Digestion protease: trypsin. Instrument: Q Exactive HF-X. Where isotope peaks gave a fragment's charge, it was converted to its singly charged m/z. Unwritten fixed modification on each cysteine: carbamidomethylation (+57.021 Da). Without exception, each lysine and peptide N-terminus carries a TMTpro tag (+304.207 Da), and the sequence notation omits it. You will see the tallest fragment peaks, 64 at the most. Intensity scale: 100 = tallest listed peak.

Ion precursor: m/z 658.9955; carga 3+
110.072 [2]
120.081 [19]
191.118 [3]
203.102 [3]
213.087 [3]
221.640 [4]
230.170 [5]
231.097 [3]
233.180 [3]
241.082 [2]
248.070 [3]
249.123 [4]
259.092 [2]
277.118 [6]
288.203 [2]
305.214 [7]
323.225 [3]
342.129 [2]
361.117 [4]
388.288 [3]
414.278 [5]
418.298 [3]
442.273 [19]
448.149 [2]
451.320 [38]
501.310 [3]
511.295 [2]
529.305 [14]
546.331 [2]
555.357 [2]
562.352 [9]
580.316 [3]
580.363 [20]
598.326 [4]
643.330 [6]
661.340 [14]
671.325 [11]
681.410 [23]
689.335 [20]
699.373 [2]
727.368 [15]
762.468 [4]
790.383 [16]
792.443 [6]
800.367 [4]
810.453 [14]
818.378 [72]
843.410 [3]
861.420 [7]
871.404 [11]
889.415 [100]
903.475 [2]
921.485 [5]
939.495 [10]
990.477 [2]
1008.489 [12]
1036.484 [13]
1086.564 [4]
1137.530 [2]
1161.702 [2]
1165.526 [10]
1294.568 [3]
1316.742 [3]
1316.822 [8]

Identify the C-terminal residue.
Lysine, written K.

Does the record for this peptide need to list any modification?
No, there is none to report.

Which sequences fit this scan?
HSCEAFEETEK
Confidence in the match: 0.99
Alternative assignments: none

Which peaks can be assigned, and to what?
| m/z | ion |
|---|---|
| 110.072 | imm. H |
| 120.081 | imm. F |
| 203.102 | int ET-CO |
| 213.087 | int ET-H2O |
| 221.640 | b1++ |
| 231.097 | int ET |
| 241.082 | int EE-H2O |
| 248.070 | int SC |
| 249.123 | int FE-CO |
| 259.092 | int EE |
| 277.118 | int FE |
| 305.214 | intact tag |
| 361.117 | int CEA |
| 414.278 | a1 |
| 442.273 | b1 |
| 448.149 | int SCEA |
| 451.320 | y1 |
| 501.310 | a2 |
| 511.295 | b2-H2O |
| 529.305 | b2 |
| 562.352 | y2-H2O |
| 580.363 | y2 |
| 661.340 | a3 |
| 671.325 | b3-H2O |
| 681.410 | y3 |
| 689.335 | b3 |
| 790.383 | a4 |
| 792.443 | y4-H2O |
| 800.367 | b4-H2O |
| 810.453 | y4 |
| 818.378 | b4 |
| 861.420 | a5 |
| 871.404 | b5-H2O |
| 889.415 | b5 |
| 921.485 | y5-H2O |
| 939.495 | y5 |
| 1008.489 | a6 |
| 1036.484 | b6 |
| 1086.564 | y6 |
| 1137.530 | a7 |
| 1165.526 | b7 |
| 1294.568 | b8 |

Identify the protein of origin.
ADP-ribosylhydrolase ARH3 (ADPRHL2, A0A9F2RF14), residues 261 to 271.

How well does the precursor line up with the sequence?
Calculated m/z: 658.9956; error: -0.2 ppm.